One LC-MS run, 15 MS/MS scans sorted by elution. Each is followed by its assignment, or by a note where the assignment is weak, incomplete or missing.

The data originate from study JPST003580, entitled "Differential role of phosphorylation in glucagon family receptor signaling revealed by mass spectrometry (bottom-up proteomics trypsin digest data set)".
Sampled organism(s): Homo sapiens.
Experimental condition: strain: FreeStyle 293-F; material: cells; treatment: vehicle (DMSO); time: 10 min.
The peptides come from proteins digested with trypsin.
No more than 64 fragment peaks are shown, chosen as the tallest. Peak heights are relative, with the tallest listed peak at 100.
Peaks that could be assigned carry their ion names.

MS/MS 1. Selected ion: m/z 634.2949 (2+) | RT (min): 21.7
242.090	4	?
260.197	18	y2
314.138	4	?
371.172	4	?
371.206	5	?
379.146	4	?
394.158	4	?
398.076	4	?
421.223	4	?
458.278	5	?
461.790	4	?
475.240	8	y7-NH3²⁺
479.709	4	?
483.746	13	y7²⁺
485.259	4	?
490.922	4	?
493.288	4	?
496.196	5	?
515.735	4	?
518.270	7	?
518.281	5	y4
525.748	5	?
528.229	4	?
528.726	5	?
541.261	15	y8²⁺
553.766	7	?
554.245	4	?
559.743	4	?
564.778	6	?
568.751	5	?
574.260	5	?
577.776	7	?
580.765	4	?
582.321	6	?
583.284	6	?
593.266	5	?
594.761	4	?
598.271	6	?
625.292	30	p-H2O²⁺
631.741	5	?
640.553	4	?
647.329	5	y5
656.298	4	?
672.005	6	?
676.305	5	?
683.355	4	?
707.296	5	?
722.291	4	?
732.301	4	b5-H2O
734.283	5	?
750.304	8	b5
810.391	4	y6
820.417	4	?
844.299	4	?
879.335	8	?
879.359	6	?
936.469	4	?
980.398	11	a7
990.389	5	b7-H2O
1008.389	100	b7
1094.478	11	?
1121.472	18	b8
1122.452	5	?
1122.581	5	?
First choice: (cam)-EDRYEEEIK (confidence 60%); or E(cam)DRYEEEIK (confidence 10%)
Localization is not certain.

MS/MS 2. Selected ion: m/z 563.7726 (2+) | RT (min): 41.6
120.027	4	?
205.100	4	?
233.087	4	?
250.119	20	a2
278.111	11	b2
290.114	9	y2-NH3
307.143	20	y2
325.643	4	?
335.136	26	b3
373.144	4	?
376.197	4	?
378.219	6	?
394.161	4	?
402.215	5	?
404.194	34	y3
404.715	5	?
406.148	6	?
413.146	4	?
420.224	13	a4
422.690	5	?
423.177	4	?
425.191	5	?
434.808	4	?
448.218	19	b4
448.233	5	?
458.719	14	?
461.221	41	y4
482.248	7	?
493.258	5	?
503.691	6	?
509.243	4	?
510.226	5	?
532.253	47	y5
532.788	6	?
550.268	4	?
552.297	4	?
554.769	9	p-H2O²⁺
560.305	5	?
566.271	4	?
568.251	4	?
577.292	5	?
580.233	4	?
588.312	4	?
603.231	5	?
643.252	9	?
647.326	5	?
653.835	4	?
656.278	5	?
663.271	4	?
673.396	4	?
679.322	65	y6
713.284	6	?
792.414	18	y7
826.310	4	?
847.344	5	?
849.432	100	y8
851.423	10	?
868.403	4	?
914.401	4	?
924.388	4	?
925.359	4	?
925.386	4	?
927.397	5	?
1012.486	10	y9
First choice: (cam)-GYGLFAGPC(cam)K (confidence 90%)
Stretches of unproven order: C9-K10

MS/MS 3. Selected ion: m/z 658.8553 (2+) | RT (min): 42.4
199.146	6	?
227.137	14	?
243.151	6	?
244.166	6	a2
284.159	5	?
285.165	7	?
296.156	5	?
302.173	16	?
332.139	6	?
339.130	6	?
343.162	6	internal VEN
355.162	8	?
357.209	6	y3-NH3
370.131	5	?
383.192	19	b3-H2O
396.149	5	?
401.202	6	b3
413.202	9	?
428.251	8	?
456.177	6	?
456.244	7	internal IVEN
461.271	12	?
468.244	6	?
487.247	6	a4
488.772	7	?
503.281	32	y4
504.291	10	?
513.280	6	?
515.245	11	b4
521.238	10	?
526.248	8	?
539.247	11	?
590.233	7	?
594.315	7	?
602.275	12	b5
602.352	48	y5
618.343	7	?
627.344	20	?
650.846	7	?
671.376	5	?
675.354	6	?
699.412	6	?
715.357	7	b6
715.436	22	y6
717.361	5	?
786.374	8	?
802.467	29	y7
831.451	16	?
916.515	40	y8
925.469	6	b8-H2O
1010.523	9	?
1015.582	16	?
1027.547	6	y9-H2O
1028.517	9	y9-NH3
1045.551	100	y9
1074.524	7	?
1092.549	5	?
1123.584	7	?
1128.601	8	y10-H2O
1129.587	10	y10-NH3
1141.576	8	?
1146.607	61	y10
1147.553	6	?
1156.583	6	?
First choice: (cam)-ITENSIVENLK (confidence 85%)
Stretches of unproven order: E8-K11

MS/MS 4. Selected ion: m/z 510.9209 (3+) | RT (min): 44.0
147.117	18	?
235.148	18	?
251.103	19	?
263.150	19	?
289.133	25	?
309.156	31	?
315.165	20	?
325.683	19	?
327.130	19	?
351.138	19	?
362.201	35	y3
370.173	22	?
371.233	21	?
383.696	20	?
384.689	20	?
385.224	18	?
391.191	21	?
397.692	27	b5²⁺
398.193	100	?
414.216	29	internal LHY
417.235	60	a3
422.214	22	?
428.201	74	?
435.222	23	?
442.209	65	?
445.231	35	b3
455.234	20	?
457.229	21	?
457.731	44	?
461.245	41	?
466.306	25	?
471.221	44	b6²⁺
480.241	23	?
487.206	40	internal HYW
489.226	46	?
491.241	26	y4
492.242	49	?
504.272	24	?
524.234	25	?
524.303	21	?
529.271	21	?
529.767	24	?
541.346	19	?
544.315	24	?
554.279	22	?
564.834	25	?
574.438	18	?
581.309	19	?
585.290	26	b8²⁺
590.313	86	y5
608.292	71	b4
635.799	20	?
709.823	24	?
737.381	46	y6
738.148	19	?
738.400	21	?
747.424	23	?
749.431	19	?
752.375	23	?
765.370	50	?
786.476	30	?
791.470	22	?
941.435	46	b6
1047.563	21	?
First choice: (cam)-HLHYWFVESQK (confidence 35%); or HLH(cam)YWFVESQK (confidence 20%); or H(cam)LHYWFVESQK (confidence 15%)
Localization is not certain.

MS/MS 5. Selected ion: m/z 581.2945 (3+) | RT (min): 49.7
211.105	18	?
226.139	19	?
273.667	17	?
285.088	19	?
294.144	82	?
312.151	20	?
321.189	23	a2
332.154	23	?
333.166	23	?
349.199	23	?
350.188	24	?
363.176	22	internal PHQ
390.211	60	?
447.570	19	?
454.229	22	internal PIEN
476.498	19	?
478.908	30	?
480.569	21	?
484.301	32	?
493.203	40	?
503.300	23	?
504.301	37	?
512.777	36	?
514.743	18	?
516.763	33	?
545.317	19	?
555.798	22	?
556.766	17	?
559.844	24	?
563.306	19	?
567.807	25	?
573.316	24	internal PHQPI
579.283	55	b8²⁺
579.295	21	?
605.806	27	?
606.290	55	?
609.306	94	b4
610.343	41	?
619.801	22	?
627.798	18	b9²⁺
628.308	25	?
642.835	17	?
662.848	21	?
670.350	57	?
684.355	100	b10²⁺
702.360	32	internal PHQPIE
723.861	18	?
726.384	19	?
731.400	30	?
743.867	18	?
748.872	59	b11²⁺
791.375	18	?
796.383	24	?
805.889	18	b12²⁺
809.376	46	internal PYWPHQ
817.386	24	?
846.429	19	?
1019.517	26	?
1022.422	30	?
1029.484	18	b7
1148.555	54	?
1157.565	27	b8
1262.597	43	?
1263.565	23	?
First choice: (cam)-KYPYWPHQPIENL (confidence 60%)

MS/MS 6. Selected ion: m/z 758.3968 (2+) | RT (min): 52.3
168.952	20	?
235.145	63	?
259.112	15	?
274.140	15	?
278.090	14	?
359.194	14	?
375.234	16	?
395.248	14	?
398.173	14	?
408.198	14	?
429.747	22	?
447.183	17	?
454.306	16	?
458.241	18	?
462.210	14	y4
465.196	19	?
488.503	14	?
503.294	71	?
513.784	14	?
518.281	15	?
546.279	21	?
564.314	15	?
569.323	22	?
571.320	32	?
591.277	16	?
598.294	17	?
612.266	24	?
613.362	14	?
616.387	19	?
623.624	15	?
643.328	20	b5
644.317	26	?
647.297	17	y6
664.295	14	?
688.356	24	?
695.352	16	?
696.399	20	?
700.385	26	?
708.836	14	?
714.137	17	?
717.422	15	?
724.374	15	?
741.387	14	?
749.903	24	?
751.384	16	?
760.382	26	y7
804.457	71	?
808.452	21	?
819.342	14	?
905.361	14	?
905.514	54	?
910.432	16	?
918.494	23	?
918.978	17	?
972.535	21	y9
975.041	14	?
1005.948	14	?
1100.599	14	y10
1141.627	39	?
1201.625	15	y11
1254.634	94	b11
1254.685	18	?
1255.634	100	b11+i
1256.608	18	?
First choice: (cam)-AWTQVLLGQAEDK (confidence 35%)

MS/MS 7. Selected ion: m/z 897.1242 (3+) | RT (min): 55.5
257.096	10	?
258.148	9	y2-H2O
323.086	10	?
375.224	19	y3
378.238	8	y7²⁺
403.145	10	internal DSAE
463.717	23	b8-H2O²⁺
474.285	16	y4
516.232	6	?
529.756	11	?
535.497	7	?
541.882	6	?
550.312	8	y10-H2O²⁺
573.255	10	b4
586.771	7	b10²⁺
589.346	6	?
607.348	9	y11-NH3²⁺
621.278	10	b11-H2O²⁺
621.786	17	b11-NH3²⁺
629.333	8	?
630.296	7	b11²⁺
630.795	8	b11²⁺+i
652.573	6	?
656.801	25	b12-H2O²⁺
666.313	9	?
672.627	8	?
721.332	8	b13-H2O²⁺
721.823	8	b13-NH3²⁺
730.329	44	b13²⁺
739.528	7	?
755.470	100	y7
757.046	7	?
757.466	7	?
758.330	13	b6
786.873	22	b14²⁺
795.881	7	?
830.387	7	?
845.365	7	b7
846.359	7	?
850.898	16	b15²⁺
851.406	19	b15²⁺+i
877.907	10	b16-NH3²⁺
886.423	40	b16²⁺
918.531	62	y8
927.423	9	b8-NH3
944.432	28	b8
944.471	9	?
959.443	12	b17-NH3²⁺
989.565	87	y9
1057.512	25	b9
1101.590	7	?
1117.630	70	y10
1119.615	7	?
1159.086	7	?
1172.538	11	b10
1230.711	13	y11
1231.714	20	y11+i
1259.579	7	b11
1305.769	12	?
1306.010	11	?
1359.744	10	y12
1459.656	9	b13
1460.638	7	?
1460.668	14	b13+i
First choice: (cam)-KEEENASVIDSAELQAYPALVVEK (confidence 35%); or KE(cam)EENASVIDSAELQAYPALVVEK (confidence 15%); or KEEE(cam)NASVIDSAELQAYPALVVEK (confidence 10%); or KEE(cam)ENASVIDSAELQAYPALVVEK (confidence 10%)
Localization is not certain.

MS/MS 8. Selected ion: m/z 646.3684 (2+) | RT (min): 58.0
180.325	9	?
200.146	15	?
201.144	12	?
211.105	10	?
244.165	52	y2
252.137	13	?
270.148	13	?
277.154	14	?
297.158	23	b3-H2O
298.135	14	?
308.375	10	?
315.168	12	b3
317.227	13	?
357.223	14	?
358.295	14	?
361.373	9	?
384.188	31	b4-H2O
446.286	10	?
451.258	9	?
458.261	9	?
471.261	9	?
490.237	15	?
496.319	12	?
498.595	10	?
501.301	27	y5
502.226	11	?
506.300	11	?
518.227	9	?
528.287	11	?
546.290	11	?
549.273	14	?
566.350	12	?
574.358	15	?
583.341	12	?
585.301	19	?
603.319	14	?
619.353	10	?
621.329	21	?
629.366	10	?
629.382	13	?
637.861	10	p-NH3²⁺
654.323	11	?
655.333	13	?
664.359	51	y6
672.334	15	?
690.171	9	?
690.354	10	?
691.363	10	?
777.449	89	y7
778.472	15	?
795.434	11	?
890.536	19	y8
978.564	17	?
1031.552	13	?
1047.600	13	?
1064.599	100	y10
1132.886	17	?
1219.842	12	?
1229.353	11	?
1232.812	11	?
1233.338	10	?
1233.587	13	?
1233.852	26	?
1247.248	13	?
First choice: (cam)-GLSSLLYGSIPK (confidence 70%)

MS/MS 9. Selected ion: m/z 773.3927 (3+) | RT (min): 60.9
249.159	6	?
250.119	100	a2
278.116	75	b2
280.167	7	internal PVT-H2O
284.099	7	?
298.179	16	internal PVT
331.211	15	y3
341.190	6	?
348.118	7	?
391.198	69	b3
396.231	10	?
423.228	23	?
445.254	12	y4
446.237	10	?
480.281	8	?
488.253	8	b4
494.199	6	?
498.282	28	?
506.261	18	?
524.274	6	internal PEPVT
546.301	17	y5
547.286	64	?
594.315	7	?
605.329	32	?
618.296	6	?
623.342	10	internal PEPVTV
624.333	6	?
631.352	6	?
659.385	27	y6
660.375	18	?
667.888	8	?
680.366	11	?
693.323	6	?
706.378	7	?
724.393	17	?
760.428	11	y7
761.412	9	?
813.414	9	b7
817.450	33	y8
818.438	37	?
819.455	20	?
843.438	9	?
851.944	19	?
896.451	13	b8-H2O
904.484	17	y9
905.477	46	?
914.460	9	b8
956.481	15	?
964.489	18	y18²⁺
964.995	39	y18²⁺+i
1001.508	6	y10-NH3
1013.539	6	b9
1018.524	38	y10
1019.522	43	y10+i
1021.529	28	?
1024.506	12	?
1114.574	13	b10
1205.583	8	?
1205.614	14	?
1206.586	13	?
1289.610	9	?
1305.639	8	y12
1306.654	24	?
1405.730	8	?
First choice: (cam)-GYLPEPVTVTWNSGTLTNGVR (confidence 75%)

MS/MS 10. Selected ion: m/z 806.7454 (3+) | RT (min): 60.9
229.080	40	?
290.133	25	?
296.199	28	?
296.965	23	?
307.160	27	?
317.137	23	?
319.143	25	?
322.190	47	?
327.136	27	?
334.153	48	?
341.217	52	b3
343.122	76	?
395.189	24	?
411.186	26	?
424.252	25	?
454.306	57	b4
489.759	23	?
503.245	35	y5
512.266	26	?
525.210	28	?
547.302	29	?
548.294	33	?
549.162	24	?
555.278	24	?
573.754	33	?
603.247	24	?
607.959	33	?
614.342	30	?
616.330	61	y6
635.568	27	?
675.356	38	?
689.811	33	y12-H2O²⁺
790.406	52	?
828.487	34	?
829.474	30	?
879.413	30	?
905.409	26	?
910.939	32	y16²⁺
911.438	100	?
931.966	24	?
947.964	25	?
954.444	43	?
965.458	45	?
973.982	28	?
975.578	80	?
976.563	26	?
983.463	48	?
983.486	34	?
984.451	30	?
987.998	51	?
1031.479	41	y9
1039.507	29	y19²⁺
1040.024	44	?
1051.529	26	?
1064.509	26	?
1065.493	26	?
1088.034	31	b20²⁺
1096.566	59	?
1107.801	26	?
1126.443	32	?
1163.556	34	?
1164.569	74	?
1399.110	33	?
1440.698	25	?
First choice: (cam)-VALIGSPVDLTYTYDHLGDSPK (confidence 40%)

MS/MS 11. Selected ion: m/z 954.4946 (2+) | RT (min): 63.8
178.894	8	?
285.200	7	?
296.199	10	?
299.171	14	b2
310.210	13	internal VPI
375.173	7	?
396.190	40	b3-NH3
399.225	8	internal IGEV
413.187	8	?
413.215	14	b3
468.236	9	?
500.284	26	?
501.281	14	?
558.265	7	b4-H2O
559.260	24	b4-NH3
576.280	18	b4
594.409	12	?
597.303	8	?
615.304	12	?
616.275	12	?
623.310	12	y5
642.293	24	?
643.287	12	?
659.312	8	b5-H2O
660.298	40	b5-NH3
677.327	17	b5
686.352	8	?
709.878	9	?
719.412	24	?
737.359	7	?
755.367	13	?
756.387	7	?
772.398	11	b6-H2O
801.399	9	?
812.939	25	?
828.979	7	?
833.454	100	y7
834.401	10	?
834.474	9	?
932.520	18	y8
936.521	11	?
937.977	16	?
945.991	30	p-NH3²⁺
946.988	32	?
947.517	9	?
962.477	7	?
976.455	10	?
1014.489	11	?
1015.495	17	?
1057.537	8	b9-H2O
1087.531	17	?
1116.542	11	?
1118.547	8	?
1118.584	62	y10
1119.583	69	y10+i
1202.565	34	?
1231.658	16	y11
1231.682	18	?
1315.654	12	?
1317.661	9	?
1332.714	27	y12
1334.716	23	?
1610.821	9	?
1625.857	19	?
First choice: (cam)-QLNYTIGEVPISFVDR (confidence 65%)

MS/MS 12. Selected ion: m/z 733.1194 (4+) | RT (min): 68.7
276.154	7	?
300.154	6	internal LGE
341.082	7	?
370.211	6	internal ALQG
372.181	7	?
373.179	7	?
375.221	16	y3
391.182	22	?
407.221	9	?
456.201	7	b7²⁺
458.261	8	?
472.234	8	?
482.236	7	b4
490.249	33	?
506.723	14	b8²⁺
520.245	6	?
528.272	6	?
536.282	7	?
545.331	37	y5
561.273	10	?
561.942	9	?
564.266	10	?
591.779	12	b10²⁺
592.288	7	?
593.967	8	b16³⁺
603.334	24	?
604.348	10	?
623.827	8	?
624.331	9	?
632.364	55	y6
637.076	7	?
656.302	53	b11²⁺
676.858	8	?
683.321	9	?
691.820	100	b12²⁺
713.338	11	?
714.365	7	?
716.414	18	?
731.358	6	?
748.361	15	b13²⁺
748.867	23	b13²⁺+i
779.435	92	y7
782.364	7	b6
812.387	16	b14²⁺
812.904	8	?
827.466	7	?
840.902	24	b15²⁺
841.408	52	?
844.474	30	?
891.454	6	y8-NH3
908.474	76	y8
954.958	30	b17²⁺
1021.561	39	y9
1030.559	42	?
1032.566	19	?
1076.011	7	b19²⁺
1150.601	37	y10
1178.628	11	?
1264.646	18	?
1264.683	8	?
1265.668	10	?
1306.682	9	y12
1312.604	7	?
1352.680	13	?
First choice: SISH(cam)YHETLGEALQGVELEFSGLDIK (confidence 35%); or (cam)-SISHYHETLGEALQGVELEFSGLDIK (confidence 15%); or SISHYH(cam)ETLGEALQGVELEFSGLDIK (confidence 5%)
Localization is not certain.

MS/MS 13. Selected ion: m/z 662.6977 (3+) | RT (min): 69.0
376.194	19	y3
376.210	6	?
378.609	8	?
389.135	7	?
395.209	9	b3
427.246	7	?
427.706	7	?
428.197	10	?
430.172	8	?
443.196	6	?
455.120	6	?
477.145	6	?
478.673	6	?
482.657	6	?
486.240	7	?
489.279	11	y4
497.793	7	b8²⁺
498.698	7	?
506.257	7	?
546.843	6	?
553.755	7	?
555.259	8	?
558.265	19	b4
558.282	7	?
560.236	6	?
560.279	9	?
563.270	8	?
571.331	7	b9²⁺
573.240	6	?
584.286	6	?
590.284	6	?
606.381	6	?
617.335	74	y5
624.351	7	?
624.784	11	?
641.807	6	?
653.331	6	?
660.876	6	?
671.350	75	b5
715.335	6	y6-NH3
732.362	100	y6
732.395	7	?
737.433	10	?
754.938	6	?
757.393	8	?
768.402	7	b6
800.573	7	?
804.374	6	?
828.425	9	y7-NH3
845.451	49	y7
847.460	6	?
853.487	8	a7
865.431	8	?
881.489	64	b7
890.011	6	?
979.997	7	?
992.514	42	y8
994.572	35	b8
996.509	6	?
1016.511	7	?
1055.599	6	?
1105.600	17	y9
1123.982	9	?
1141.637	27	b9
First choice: TVH(cam)YLPILFIDQLSNR (confidence 45%); or (cam)-TVHYLPILFIDQLSNR (confidence 15%)
Localization is not certain.

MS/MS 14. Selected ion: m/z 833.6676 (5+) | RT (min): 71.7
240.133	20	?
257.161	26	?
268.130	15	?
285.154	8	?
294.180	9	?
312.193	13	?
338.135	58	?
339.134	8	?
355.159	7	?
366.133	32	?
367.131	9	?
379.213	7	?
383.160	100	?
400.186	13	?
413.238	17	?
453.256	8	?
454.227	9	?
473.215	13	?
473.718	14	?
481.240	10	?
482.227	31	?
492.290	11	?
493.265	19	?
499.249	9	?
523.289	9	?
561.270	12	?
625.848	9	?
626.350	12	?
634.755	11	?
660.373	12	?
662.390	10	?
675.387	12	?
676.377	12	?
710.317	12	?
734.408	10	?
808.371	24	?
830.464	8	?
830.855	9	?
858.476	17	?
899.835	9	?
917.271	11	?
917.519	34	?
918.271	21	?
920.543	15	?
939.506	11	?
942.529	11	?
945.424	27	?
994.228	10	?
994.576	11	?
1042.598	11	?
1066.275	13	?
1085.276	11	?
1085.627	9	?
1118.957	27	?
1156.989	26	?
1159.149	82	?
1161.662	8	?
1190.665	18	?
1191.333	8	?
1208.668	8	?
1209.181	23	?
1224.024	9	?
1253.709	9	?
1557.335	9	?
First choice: not identified

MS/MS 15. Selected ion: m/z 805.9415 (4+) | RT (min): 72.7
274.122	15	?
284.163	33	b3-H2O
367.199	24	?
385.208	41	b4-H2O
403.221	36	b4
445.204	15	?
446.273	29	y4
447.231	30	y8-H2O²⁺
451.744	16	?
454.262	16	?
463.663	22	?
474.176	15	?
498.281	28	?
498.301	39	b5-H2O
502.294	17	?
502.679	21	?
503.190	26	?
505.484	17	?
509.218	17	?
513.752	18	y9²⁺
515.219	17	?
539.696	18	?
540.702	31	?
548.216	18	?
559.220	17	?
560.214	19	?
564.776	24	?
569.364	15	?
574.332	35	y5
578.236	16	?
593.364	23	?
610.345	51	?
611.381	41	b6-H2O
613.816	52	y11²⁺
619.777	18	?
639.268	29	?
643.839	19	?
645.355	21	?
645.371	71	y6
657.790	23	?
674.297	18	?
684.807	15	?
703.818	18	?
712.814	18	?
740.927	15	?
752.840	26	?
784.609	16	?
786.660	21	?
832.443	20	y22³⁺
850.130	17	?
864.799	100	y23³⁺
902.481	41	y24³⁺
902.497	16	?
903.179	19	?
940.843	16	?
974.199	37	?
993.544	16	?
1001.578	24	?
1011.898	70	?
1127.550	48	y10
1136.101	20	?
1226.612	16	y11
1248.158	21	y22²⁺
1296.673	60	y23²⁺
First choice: STLTLIPLLGVH(cam)EVVFAFVTDEHAQGTLR (confidence 30%); or STLTLIPLLGVHE(cam)VVFAFVTDEHAQGTLR (confidence 5%)
Localization is not certain.